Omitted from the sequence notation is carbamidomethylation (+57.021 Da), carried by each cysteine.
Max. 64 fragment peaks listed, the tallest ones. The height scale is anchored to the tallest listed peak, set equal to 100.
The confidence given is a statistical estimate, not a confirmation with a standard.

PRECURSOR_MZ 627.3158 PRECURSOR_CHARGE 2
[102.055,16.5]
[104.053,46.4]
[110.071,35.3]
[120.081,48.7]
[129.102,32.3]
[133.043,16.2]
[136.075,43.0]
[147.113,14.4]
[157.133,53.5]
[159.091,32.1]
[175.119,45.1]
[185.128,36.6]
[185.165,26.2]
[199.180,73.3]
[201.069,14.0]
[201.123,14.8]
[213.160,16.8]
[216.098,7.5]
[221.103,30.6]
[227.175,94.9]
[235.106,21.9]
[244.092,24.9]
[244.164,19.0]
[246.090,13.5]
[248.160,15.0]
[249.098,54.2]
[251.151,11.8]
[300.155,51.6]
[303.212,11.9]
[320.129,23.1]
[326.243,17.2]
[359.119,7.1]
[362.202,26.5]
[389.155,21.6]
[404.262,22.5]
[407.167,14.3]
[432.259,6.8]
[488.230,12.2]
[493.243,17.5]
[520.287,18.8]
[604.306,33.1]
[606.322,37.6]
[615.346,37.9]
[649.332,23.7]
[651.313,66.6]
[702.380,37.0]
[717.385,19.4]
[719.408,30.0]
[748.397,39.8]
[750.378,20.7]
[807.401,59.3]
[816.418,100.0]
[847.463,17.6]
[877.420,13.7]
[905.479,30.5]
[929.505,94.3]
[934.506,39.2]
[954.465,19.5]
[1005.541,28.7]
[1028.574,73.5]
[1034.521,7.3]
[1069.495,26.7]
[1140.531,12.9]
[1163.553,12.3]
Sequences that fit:
1) LADFGVSAMNTK (99%)
Formula: C54H88N14O18S
Precursor error: +3.9 ppm
Cleavages seen: 10 of 11
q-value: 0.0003
Protein match: SLK (MEDL_49682, A0A8S3U181)
Residues: 177-188
Order taken from the database: S7-A8
Peak annotations:
  147.113 y1
  248.160 y2
  362.202 y3
  493.243 y4
  651.313 y6
  750.378 y7
  807.401 y8
  954.465 y9
  1069.495 y10
  1140.531 y11
  185.128 b2
  300.155 b3
  129.102 y1-H2O
  157.133 a2
  104.053 imm. M
  120.081 imm. F

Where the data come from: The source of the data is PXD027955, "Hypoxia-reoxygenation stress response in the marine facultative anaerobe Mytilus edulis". Sample species: Mytilus edulis. The enzyme used for digestion was trypsin. Measurements were performed with Q Exactive as the instrument.